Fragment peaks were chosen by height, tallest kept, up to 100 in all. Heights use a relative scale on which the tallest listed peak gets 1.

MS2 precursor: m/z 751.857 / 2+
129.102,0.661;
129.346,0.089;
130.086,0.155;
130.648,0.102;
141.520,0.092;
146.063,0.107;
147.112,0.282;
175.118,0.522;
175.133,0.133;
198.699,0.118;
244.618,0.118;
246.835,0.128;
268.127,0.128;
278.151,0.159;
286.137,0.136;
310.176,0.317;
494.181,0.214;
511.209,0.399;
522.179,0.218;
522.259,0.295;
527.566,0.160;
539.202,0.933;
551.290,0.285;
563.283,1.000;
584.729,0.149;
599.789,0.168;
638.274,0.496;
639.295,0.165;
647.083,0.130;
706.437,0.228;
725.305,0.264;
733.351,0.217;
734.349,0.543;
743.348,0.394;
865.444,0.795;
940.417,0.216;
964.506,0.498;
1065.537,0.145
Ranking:
1) [Acetyl]-MNNHVSSKPSTMK, confident, 99%
Matched intensity: 65%
Bonds covered: 7 of 12
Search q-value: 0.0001
Species: Homo sapiens
Measured neutral mass: 1501.699 Da
Order not fixed by the main ion series: M1-N3, S7-K8, P9-T11
Peak labels: 147.112 is y1; 278.151 is y2; 563.283 is y5; 865.444 is y8; 964.506 is y9; 551.290 is y10 2+; 539.202 is b4; 638.274 is b5; 725.305 is b6; 940.417 is b8; 129.102 is y1-H2O; 130.086 is y1-NH3; 599.789 is y11-NH3 2+; 522.179 is b4-NH3; 146.063 is a1; 511.209 is a4; 743.348 is parent-NH3 2+; 268.127 is int. PST-H2O; 286.137 is int. PST

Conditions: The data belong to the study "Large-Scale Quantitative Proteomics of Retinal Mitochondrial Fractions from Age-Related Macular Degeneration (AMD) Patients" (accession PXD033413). Origin (species): Homo sapiens. Sample conditions: material: retinal pigment epithelium, organelle-enriched fraction; clinical group: no AMD (Minnesota Grading System stage 1). enzyme=trypsin. Instrument for these spectra: Orbitrap Fusion Lumos.